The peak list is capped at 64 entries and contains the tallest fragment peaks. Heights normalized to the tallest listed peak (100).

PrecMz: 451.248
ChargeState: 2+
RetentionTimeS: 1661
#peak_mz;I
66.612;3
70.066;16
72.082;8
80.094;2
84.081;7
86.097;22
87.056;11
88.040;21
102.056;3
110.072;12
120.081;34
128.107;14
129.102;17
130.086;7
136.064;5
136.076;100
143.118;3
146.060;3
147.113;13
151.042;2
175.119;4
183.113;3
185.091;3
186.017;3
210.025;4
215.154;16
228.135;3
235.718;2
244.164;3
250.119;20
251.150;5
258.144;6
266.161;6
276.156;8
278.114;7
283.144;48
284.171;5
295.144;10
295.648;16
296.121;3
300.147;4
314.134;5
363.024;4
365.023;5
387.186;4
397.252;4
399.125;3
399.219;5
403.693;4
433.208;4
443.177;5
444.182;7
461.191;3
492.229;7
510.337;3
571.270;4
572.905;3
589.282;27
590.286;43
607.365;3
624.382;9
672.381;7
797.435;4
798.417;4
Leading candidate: NYNLLHK (high)
Molecular formula: C41H64N12O11
Matched intensity: 37%
Bond coverage: 5 of 6
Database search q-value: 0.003
Protein: Meiotic activator RIM4 (RIM4, P38741)
Position in protein: 261-267
Protein's organism: Saccharomyces cerevisiae
Peak labels:
136.08 Y immonium
86.10 L/I immonium
250.12 a2
129.10 y1-H2O
147.11 y1
110.07 H immonium
87.06 a1
624.38 y5
84.08 K-NH3 immonium
130.09 y1-NH3
278.11 b2
266.16 y2-H2O
284.17 y2
397.25 y3
510.34 y4

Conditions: Organism: Saccharomyces cerevisiae. Experimental condition: strain: VBD2070; material: meiotic cells; genotype: ndt80 deletion, Exo1-TAP, inducible CDC5; treatment: CDC5 induction; time: 8 h 15 min in meiosis (1 h 15 min after CDC5 induction); medium: sporulation medium; extract: Exo1-TAP pull-down, excised gel band. For digestion, trypsin was used. Instrument used: Q Exactive HF-X. Fragmentation used: HCD.